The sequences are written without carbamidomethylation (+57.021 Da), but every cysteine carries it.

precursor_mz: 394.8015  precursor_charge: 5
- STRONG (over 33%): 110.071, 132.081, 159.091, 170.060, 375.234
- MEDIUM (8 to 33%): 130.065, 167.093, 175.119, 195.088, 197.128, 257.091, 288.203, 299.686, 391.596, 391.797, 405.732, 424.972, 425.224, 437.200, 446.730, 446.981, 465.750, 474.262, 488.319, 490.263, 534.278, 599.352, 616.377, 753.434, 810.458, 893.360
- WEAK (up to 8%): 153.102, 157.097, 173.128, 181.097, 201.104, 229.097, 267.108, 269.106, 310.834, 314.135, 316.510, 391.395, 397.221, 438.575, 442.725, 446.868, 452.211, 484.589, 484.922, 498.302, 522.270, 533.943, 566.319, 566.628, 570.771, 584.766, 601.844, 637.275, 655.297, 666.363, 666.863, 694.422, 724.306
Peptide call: WSPMHEAAIHGHQLSLR
How sure: 99%
Alternative assignments: none found
Neutral mass: 1968.971 Da
Residues the ladder does not order: W1-P3, A8-I9
Matched peaks: 110.071: H immonium, 159.091: W immonium, 167.093: HG-CO internal, 175.119: y1, 195.088: HG internal, 267.108: HE internal, 269.106: MH internal, 288.203: y2, 299.686: y5-H2O++, 316.510: y8+++, 375.234: y3, 391.395: parent-NH3^5, 391.596: parent-NH3^5 13C, 391.797: parent-NH3^5 13C2, 397.221: y7-NH3++, 405.732: y7++, 452.211: b12+++, 465.750: y8-NH3++, 474.262: y8++, 488.319: y4, 490.263: y13+++, 533.943: y14+++, 534.278: y14+++ 13C, 566.319: y10++, 599.352: y5-NH3, 601.844: y11++, 616.377: y5, 637.275: PMHEAA internal, 666.363: y12++, 666.863: y12++ 13C, 753.434: y6, 810.458: y7

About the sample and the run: The sample was prepared from Homo sapiens. Fragmentation | HCD.